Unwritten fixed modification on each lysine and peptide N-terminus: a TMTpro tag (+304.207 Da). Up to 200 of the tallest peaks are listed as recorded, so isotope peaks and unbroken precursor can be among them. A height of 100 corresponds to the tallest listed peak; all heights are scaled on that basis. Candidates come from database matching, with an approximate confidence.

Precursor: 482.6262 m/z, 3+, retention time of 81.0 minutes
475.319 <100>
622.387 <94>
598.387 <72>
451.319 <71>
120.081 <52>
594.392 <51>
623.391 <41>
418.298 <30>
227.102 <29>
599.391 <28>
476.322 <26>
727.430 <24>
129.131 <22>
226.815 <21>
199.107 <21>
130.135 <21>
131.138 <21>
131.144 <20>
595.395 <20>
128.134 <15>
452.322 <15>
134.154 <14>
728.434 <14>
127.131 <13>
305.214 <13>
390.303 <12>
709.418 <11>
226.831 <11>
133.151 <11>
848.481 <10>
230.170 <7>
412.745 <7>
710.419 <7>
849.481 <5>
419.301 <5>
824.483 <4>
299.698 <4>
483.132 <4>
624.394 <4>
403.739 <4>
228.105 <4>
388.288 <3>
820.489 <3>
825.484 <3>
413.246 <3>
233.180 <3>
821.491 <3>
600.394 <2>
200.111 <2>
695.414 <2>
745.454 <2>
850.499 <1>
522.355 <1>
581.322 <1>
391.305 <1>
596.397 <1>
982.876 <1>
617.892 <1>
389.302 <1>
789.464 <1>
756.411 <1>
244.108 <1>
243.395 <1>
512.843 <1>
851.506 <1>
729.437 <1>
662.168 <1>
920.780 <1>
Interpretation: IGFPEFK
Confidence: 99%
Modified residues: only the fixed ones
Precursor mass error: -0.5 ppm
Intensity explained: 93%
Cleavages seen: 6 of 6
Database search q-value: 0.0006
From protein: Molybdopterin oxidoreductase (Bd1609, Q6MML8)
Residues: 278-284
Taxon: Bdellovibrio bacteriovorus
Neutral mass: 1444.857 Da
Residues the ladder does not order: none
Peak annotations: b2 = 475.319, b3 = 622.387, y2 = 598.387, y1 = 451.319, immonium F = 120.081, a3 = 594.392, b3 isotope = 623.391, b1 = 418.298, internal PE = 227.102, y2 isotope = 599.391, b2 isotope = 476.322, y3 = 727.430, reporter ion = 129.131, internal PE-CO = 199.107, reporter ion = 130.135, reporter ion = 131.138, reporter ion = 131.144, a3 isotope = 595.395, reporter ion = 128.134, y1 isotope = 452.322, reporter ion = 134.154, y3 isotope = 728.434, reporter ion = 127.131, whole tag = 305.214, a1 = 390.303, y3-H2O = 709.418, reporter ion = 133.151, b5 = 848.481, y4++ = 412.745, y3-H2O isotope = 710.419, b5 isotope = 849.481, b1 isotope = 419.301, y4 = 824.483, y2++ = 299.698, b3 2nd isotope = 624.394, y4-H2O++ = 403.739, internal PE isotope = 228.105, a5 = 820.489, y4 isotope = 825.484, y4++ isotope = 413.246, a5 isotope = 821.491, y2 2nd isotope = 600.394, internal PE-CO isotope = 200.111, a1 isotope = 391.305, a3 2nd isotope = 596.397, y3 2nd isotope = 729.437

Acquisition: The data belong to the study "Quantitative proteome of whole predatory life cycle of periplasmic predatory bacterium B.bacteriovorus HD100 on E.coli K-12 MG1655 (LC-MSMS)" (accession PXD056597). Sample origin: Bdellovibrio bacteriovorus HD100. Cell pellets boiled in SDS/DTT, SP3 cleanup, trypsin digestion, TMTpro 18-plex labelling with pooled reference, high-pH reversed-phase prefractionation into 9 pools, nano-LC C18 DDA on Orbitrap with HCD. Recorded for this sample: strain: HD100 and K-12 MG1655; material: cell pellet; genotype: wild type; medium: Ca/HEPES buffer. The proteins underwent trypsin digestion. Which instrument? Orbitrap Fusion Lumos.